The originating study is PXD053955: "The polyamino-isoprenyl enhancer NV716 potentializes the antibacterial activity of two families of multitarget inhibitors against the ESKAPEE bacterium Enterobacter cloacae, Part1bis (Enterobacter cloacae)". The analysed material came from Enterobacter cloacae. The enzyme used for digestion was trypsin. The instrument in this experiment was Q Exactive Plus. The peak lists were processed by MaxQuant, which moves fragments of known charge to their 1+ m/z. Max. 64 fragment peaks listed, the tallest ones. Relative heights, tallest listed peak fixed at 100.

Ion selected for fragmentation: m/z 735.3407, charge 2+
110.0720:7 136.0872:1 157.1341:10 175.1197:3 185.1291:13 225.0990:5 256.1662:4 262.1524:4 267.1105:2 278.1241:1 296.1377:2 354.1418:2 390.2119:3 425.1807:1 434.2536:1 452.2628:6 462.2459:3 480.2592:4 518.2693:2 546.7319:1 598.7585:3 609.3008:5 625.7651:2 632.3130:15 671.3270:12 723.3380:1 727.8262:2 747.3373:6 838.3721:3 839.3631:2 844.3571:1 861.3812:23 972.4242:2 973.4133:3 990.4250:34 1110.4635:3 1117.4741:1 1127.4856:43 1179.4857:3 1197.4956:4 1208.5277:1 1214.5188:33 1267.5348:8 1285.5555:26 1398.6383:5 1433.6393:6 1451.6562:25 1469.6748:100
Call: ALASHENDNQQSR (tentative) or AIASHENDNQQSR (tentative)
These differ only by I and L, which have the same mass.
Precursor neutral mass: 1468.667 Da
Explained peaks for the leading candidate:
prec: 1469.67
y9: 1127.49
y8: 990.43
y10: 1214.52
y11: 1285.56
y7: 861.38
y5: 632.31
b2: 185.13
a2: 157.13
y11-H2O: 1267.53
imm. H: 110.07
a5: 452.26
y6: 747.34
b6: 609.30
int SH: 225.10
y12: 1398.64
b3: 256.17
b5: 480.26
y10-NH3: 1197.50
y2: 262.15
b5-H2O: 462.25
y10-H2O 2+: 598.76
b8: 838.37
y1: 175.12
y9-NH3: 1110.46
y3: 390.21
y8-H2O: 972.42
int HE: 267.11
y4: 518.27
int ASH: 296.14
int SHE: 354.14
y7-NH3: 844.36
int ASHE: 425.18
int ASH-H2O: 278.12
b11: 1208.53
b7: 723.34